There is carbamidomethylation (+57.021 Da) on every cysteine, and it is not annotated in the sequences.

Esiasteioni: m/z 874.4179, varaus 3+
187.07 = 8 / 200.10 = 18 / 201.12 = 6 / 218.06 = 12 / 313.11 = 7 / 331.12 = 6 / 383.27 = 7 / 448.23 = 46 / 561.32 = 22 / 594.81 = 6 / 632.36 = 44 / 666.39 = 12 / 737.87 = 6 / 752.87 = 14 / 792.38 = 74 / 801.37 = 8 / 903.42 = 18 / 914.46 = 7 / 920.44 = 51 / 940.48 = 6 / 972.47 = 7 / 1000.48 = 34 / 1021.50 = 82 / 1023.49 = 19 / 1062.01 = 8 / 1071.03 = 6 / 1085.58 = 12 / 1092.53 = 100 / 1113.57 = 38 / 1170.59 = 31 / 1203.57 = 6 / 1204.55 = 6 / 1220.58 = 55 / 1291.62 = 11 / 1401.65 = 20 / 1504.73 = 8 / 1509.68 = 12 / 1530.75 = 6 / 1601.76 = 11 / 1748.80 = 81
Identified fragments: 448.23 = y(3) +CLR, 561.32 = y(4) +L, 632.36 = y(5) +A, 792.38 = y(6) +C, 920.44 = y(7) +Q, 1021.50 = y(8) +T, 1092.53 = y(9) +A, 1220.58 = y(10) +Q, 1291.62 = y(11) +A, 383.27 = b(3) +LLR, 666.39 = b(6) +GPE, 1000.48 = b(9) +SCS, 1113.57 = b(10) +L, 1170.59 = b(11) +G, 1401.65 = b(13) +CA, 903.42 = y(7)-NH3, 1203.57 = y(10)-NH3, 1085.58 = a(10), 200.10 = int. AQ, 201.12 = int. SL, 218.06 = int. GC
Ranked matches:
* LLRGPESCSLGCAQATQCALCLR | 99%
Molecular formula: C105H181N35O35S4 | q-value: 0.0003 | Protein: Multiple epidermal growth factor-like domains protein 8 (MEGF8, Q7Z7M0) | Species: Homo sapiens | Order taken from the database: L1-R3, G4-E6, S7-S9, C21-R23

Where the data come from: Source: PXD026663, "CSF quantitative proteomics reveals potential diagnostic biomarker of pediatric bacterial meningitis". Source organism: Homo sapiens. Sample details: material: cerebrospinal fluid. Protein digestion was performed with trypsin. Recorded on Q Exactive. Peaks come from MaxQuant's processed lists, in which most multiply charged fragments are given as 1+.